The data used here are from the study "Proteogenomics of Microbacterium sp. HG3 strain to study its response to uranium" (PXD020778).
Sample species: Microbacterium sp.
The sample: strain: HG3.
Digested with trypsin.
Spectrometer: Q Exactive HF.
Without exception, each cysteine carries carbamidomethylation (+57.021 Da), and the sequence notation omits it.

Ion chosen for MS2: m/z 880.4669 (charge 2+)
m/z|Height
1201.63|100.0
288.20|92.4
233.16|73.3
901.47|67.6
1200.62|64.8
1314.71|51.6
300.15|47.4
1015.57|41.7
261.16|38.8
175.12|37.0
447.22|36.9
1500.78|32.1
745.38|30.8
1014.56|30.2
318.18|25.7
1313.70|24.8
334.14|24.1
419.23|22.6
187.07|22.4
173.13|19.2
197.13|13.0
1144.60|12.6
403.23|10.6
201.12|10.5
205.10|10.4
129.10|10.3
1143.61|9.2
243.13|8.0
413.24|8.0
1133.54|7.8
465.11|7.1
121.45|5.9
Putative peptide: LFGELGELGVNVEDLR (95%); alternatively LFGELGEIGVNVEDLR (5%)
Modifications: none
Chemical formula: C78H126N20O26
Theoretical neutral mass: 1758.9152 Da
Share of listed intensity explained: 69%
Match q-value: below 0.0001
Precursor neutral mass: 1758.919 Da
Fragment matches (top candidate):
175.12 → y_1
288.20 → y_2
403.23 → y_3
745.38 → y_6
901.47 → y_8
1014.56 → y_9
1143.61 → y_10
1200.62 → y_11
1313.70 → y_12
261.16 → b_2
318.18 → b_3
447.22 → b_4
233.16 → a_2
419.23 → a_4
187.07 → int. GE
205.10 → int. FG
243.13 → int. EL
300.15 → int. GEL
334.14 → int. FGE
413.24 → int. LGEL